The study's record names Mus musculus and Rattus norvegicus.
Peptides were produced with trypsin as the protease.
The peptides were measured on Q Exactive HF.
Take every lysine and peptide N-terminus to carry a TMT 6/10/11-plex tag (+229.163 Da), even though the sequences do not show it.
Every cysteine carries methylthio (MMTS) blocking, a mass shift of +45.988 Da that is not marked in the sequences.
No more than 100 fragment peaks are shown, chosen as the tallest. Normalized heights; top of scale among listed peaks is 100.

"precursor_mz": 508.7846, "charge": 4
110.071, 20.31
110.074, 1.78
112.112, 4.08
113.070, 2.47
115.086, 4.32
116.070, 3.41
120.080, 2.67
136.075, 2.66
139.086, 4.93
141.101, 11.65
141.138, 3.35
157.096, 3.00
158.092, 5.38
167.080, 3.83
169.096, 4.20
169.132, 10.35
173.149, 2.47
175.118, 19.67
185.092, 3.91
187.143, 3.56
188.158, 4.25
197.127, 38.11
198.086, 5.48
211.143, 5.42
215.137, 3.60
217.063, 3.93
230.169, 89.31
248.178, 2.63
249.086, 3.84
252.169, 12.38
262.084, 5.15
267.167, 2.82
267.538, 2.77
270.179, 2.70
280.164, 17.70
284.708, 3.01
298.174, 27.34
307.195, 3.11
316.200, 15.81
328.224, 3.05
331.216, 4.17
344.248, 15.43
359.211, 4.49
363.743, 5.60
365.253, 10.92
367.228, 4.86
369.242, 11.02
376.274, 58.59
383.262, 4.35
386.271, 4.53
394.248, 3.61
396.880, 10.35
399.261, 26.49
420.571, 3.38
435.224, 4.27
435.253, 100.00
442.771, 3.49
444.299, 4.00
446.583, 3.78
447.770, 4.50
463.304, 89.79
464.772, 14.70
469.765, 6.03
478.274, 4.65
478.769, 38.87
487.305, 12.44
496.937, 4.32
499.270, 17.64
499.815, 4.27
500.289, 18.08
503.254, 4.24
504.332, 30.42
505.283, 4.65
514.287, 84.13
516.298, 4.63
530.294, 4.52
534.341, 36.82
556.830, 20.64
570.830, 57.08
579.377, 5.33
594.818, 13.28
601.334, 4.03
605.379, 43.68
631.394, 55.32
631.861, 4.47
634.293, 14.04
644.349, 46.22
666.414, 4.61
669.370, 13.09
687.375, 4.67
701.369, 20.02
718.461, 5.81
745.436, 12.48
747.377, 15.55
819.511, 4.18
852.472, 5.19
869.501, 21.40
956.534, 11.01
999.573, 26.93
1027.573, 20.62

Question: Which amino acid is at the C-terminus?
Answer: K (lysine).

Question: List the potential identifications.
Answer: RPISADSAIM(+15.99)NPASK (0.99)

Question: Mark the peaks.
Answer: 435.253 (b6++), 463.304 (y2+), 230.169 (cleaved tag), 514.287 (b8++), 376.274 (y1+), 570.830 (b9++), 631.394 (y4+), 644.349 (b10++), 478.769 (b7++), 534.341 (y3+), 298.174 (internal PIS), 999.573 (a8+), 869.501 (b6+), 1027.573 (b8+), 701.369 (b11++), 280.164 (internal PIS-H2O), 316.200 (y4++), 745.436 (y5+), 141.101 (internal PA-CO), 956.534 (b7+), 469.765 (b7-H2O++), 211.143 (internal PI), 579.377 (b3-NH3+), 852.472 (b6-NH3+), 262.084 (internal M(+15.99)N), 505.283 (b8-H2O++), 666.414 (b4-NH3+), 386.271 (b1+), 169.096 (internal PA), 307.195 (y4-H2O++)

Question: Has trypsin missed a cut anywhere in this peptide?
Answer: No.